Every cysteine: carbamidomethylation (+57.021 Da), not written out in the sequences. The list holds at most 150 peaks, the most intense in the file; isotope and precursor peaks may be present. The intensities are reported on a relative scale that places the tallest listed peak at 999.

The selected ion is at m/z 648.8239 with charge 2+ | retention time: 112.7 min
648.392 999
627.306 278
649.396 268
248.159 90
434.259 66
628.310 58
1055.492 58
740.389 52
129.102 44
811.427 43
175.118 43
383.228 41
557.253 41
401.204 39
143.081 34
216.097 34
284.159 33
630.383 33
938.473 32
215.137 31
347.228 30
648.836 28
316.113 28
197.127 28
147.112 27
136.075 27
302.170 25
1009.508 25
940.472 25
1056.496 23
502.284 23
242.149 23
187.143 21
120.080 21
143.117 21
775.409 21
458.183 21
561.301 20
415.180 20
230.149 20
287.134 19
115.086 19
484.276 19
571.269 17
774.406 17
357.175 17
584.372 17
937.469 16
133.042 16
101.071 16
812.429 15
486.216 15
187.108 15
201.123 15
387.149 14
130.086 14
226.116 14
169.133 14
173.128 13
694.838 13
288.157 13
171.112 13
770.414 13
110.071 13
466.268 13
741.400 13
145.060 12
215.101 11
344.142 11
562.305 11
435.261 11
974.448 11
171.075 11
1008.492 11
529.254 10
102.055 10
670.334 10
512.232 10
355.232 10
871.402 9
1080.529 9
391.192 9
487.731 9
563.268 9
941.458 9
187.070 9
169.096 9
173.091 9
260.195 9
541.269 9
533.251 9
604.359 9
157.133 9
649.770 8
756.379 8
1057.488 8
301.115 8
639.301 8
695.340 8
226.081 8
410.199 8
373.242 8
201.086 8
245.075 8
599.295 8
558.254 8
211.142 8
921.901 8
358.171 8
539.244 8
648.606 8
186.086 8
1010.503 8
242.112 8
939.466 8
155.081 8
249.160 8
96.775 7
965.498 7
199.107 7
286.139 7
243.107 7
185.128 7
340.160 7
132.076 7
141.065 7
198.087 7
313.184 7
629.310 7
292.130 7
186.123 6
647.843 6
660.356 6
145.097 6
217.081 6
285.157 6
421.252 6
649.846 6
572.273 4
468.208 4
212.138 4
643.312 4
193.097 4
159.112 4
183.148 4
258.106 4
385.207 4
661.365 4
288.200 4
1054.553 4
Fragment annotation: y1 +R (175.118) | y5 (627.306) | y6 +I (740.389) | y7 +A (811.427) | y8 +E (940.472) | y9 +D (1055.492) | b2 +AA (143.081) | b3 +V (242.149) | b4 +D (357.175) | b5 +E (486.216) | b6 +A (557.253) | b7 +I (670.334) | y2-NH3 (287.134) | b5-H2O (468.208) | b6-H2O (539.244) | a2 (115.086) | internal AVD (286.139) | internal DEA (316.113) | internal VDE (344.142) | internal AVDE (415.180) | immonium E (102.055) | b6 isotope (558.254) | y5 isotope (628.310) | y5 2nd isotope (629.310) | y7 isotope (812.429) | y9 isotope (1056.496)
Putative peptide: AAVDEAIPEPER
ID confidence: 0.99
Precursor error: -1.9 ppm | Bonds covered: 7 of 11 | Precursor neutral mass: 1295.633 Da | Residues the ladder does not order: P8-E11

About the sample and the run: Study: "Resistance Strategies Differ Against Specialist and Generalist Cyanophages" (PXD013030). The sample: organism: Synechococcus; treatment: cyanophage infection. Enzyme: trypsin. The fragmentation method was HCD, and the measurements were made on Q Exactive.